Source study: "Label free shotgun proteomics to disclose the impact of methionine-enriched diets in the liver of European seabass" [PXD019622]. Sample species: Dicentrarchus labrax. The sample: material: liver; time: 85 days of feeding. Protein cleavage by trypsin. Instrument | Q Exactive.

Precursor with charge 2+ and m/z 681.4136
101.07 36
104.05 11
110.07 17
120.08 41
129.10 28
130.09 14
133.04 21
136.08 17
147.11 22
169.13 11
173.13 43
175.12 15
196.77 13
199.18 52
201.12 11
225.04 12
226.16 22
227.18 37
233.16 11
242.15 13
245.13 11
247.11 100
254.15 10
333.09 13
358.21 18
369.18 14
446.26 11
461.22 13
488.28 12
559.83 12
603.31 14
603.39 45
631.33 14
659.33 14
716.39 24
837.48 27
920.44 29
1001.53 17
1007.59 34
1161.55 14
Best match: ILQAVSFPFLVK
Confidence in the match: 90%
Modifications: none
Formula: C68H108N14O15
Monoisotopic mass: 1360.8119 Da
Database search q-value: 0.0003
Measured neutral mass: 1360.813 Da
Ion assignments:
* 101.07 = Imm-Q
* 120.08 = Imm-F
* 129.10 = y1-18
* 130.09 = y1-17
* 147.11 = y1
* 199.18 = a2
* 227.18 = b2
* 358.21 = int(PFL)
* 603.39 = y5
* 837.48 = y7
* 1007.59 = y9
Another precursor seems to contribute: SIC(cam)GDILDALER, 2+, precursor 681.34. Ions: y1 175.12, b2 201.12, y4 488.28, y5 603.31, y6 716.39, y9 1001.53, y10 1161.55